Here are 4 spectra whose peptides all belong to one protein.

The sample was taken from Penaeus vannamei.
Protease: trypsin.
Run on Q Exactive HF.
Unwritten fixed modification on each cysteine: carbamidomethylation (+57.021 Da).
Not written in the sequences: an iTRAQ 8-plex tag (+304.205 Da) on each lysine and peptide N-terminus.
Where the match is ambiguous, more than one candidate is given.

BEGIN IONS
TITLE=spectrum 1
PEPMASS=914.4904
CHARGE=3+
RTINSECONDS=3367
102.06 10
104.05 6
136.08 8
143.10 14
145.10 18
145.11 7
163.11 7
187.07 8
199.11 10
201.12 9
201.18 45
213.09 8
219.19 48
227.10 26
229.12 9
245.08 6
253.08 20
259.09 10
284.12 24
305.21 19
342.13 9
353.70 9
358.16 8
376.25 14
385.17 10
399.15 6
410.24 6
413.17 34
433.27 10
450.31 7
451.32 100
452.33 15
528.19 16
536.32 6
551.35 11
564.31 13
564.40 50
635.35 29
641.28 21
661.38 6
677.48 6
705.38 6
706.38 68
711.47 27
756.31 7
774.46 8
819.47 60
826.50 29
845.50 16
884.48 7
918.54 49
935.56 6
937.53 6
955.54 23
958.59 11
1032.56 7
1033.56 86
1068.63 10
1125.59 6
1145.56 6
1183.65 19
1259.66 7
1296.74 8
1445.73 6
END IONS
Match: AGMAAIVDPEGEIDLEDFLK, 0.99
Peaks accounted for:
102.06 → immonium E
104.05 → immonium M
187.07 → internal EG
199.11 → internal PE-CO
201.12 → internal ID-CO
213.09 → internal DP
227.10 → internal PE
229.12 → internal ID
245.08 → internal ED
284.12 → internal PEG
305.21 → tag ion
342.13 → internal DPE
358.16 → internal EID
376.25 → b1
399.15 → internal DPEG
413.17 → internal PEGE
433.27 → b2
451.32 → y1
536.32 → a3
564.31 → b3
564.40 → y2
635.35 → b4
641.28 → internal PEGEID
706.38 → b5
711.47 → y3
819.47 → b6
826.50 → y4
918.54 → b7
937.53 → y5-H2O
955.54 → y5
1033.56 → b8
1068.63 → y6
1183.65 → y7
1259.66 → b10
1296.74 → y8
1445.73 → b12

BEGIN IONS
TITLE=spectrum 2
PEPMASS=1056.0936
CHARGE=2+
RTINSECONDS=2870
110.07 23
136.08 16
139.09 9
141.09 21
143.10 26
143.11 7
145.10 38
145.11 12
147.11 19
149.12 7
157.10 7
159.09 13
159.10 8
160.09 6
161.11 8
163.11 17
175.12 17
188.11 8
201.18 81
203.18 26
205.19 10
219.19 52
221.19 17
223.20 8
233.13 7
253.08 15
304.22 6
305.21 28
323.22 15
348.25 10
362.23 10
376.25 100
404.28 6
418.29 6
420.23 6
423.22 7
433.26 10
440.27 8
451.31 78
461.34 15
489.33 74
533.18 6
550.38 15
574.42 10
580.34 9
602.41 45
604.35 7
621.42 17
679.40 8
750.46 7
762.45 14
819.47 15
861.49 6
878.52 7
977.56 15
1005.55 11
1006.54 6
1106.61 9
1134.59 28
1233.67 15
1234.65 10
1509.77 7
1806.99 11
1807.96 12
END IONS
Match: ALICGWEVQEAVK, 0.99
Peaks accounted for:
159.09 → immonium W
348.25 → a1
376.25 → b1
451.31 → y1
461.34 → a2
489.33 → b2
533.18 → internal CGWE
550.38 → y2
574.42 → a3
602.41 → b3
621.42 → y3
750.46 → y4
762.45 → b4
819.47 → b5
861.49 → y5-NH3
878.52 → y5
1005.55 → b6
1134.59 → b7
1233.67 → b8
1509.77 → y10

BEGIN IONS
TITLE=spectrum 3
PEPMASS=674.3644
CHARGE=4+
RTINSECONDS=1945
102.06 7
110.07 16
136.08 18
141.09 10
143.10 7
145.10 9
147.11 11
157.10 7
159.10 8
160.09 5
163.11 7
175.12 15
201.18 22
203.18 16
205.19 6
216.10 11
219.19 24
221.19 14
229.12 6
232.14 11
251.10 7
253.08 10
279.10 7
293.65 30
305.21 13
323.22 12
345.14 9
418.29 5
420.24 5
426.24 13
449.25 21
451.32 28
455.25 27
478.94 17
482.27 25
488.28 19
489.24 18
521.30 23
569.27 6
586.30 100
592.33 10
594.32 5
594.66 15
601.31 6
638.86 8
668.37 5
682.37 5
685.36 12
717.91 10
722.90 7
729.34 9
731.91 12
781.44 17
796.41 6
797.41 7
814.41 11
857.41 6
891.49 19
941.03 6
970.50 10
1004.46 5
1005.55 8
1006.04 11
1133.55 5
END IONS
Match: ATDHKDSVVYGVEVPGAEGR, 0.99
Peaks accounted for:
102.06 → immonium E
110.07 → immonium H
136.08 → immonium Y
157.10 → internal GV
175.12 → y1
229.12 → internal VE
232.14 → y2
293.65 → y6²⁺
426.24 → b6³⁺
455.25 → b7³⁺
488.28 → b8³⁺
489.24 → y5
521.30 → b9³⁺
569.27 → y6-NH3
586.30 → y6
592.33 → b3
594.66 → b11³⁺
638.86 → b6²⁺
682.37 → b7²⁺
685.36 → y7
722.90 → b8-H2O²⁺
731.91 → b8²⁺
781.44 → b9²⁺
814.41 → y8
891.49 → b11²⁺
941.03 → b12²⁺
970.50 → y10
1005.55 → b13²⁺
1006.04 → b13²⁺ iso1
1133.55 → y11

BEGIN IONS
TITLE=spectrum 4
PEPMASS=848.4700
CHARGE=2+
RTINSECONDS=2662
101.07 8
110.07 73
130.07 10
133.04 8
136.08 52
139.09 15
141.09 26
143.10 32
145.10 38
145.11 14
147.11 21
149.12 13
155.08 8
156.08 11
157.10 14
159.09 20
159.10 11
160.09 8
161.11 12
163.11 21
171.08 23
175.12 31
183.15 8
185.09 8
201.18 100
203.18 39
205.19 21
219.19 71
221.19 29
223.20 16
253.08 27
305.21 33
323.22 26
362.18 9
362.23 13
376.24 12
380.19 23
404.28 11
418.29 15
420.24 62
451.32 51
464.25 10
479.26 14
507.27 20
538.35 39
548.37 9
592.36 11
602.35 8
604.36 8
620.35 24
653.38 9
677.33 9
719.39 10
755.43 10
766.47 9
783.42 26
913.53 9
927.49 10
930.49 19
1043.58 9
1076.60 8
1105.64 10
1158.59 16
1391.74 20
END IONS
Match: DSLYFLDSK, 0.99
Peaks accounted for:
136.08 → immonium Y
420.24 → b1
451.32 → y1
507.27 → b2
538.35 → y2
592.36 → a3
602.35 → b3-H2O
620.35 → b3
653.38 → y3
755.43 → a4
766.47 → y4
783.42 → b4
913.53 → y5
930.49 → b5
1043.58 → b6
1076.60 → y6
1158.59 → b7

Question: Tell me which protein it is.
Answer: Very long-chain fatty acid transport protein (C7M84_002054, A0A3R7N7D9).

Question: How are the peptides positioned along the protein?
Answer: ALICGWEVQEAVK (186-198), ATDHKDSVVYGVEVPGAEGR (537-556), AGMAAIVDPEGEIDLEDFLK (557-576), DSLYFLDSK (622-630).

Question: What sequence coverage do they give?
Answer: Covered: 62 of 687 residues = 9%.